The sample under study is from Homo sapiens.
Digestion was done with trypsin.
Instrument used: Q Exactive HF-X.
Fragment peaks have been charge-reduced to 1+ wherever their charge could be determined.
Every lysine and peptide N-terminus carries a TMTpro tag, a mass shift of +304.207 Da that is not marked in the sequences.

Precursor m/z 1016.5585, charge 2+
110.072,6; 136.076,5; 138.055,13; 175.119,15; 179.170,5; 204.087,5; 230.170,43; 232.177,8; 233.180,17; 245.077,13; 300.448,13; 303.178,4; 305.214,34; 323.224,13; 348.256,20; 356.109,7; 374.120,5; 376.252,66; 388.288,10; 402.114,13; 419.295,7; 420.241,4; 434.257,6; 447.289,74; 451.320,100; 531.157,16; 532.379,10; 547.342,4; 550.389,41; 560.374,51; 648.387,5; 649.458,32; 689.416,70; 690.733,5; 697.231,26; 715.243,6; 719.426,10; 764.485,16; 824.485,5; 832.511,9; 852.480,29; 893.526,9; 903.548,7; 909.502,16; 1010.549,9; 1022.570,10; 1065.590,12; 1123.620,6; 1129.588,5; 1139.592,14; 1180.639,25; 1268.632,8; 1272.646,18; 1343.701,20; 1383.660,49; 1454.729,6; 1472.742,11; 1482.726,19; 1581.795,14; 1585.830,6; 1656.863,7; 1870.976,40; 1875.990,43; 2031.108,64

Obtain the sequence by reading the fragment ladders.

The precursor has m/z 1016.5585 and charge 2+, which gives a neutral mass of 2031.102 Da.

Stepping through the y ions from the C-terminus, beginning from water plus a proton (19.018):
y1 451.320: +432.302 = K(+304.21)
y2 550.389: +99.069 = V
y3 649.458: +99.069 = V
y4 764.485: +115.027 = D
y5 893.526: +129.041 = E
y6 1022.570: +129.044 = E
y7 1123.620: +101.050 = T
y8 1180.639: +57.019 = G
y9 1343.701: +163.062 = Y
y10 1472.742: +129.041 = E
y11 1585.830: +113.088 = L/I
y12 1656.863: +71.033 = A
End of the y ladder to MH+: 375.25 = A with the terminal +304.21

Take a proton (1.007) as the start and read the b series from the N-terminus:
b1 376.252: +375.245 = A with the terminal +304.21
b2 447.289: +71.037 = A
b3 560.374: +113.085 = L/I
b4 689.416: +129.042 = E
b5 852.480: +163.064 = Y
b6 909.502: +57.022 = G
b7 1010.549: +101.047 = T
b8 1139.592: +129.043 = E
b9 1268.632: +129.040 = E
b10 1383.660: +115.028 = D
b11 1482.726: +99.066 = V
b12 1581.795: +99.069 = V
Whole peptide (MH+, less water) minus the last b ion: 432.30 = K(+304.21)

The matched peptide reads AAIEYGTEEDVVK and has a calculated mass of 2031.102 Da. Caveat: nothing in these steps tells L from I.

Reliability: 99%
Peak labels:
451.320 y1
447.289 b2
689.416 b4
376.252 b1
560.374 b3
1383.660 b10
550.389 y2
305.214 intact tag
649.458 y3
852.480 b5
1180.639 y8
1343.701 y9
348.256 a1
1482.726 b11
764.485 y4
909.502 b6
1581.795 b12
1139.592 b8
245.077 internal-ED
1472.742 y10
532.379 a3
1022.570 y6
1010.549 b7
893.526 y5
1268.632 b9
419.295 a2
356.109 internal-EED-H2O
1656.863 y12
1123.620 y7
1454.729 y10-H2O
1585.830 y11
374.120 internal-EED
824.485 a5
136.076 immonium Y